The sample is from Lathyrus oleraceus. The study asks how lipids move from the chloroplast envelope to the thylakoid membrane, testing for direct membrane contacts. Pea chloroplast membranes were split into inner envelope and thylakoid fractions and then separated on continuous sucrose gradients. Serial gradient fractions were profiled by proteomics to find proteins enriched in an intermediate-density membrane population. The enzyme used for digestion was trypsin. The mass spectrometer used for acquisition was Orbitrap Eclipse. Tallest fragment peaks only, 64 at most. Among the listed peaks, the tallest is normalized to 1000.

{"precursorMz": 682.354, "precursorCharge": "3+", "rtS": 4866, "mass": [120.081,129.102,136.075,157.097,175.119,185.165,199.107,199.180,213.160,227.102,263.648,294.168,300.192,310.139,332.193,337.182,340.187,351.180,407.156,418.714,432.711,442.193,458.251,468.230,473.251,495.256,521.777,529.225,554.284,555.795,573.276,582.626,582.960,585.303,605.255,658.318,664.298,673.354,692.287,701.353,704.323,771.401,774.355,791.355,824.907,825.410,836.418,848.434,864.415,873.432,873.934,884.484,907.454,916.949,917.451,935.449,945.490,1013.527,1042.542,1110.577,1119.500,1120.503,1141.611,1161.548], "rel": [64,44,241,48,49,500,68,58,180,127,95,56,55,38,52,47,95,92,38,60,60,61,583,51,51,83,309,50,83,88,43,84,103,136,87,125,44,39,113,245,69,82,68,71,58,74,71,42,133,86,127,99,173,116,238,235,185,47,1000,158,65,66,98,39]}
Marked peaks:
- y_1 +R, 175.119
- y_3 +PW, 458.251
- y_4 +D, 573.276
- y_6 +FK, 848.434
- y_7 +P, 945.490
- y_7^2+, 473.251
- y_8 +P, 1042.542
- y_8^2+, 521.777
- y_9 +V, 1141.611
- y_13^2+, 824.907
- y_14^2+ +P, 873.432
- y_14^3+, 582.626
- y_15^2+ +S, 916.949
- b_2 +LV, 213.160
- b_3 +S, 300.192
- y_11-NH3^2+, 701.353
- a_2, 185.165
- internal PT, 199.107
- internal ENY, 407.156
- internal PTEN, 442.193
- internal PPFKD, 585.303
- internal PTENY, 605.255
- internal PTENYV, 704.323
- F immonium, 120.081
- Y immonium, 136.075
- y_14^3+ iso1, 582.960
- y_13^2+ iso1, 825.410
- y_14^2+ iso1, 873.934
- y_15^2+ iso1, 917.451
Proposed peptide: LVSPTENYVPPFKDPWR 99%
Modifications: none; Molecular formula: C97H141N23O26; Monoisotopic mass: 2044.0418 Da; Explained intensity: 64%; Backbone bonds with an ion: 10 of 16; Species: Pisum sativum; Observed mass: 2044.040 Da; Residues whose order the peaks leave open: L1-V2, T5-Y8, F12-K13, P15-W16